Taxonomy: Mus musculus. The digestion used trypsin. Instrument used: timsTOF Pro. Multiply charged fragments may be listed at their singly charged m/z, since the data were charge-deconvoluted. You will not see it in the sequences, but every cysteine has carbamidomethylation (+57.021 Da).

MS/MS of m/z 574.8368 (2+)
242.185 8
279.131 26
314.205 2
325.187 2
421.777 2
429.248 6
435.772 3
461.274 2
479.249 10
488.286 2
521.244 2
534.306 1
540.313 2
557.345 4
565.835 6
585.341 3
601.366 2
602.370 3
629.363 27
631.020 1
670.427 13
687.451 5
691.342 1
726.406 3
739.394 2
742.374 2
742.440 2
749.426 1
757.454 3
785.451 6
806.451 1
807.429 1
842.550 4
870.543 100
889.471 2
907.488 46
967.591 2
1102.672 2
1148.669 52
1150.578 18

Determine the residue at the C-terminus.
It is tyrosine (Y).

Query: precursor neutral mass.
The calculation (m/z − 1.00728) × 2 returns 1147.659 Da.

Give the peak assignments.
y2 279.131
y3 479.249
y5 739.394
y7 907.488
b2 242.185
b5 557.345
b6 670.427
b7 870.543
b7 2+ 435.772
b8 967.591
b5-NH3 540.313
a7 842.550
precursor-H2O 2+ 565.835
precursor 1148.669
IK[Lactyl] internal 314.205
PAFI internal 429.248
FIK[Lactyl] internal 461.274
PAFIK[Lactyl] internal 629.363

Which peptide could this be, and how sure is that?
LKPAFIK[Lactyl]PY, strong

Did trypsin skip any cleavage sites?
No site was missed.

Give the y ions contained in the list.
y2, y3, y5 and y7.

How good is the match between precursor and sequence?
With a calculated m/z of 574.8393, the error comes to -4.4 ppm.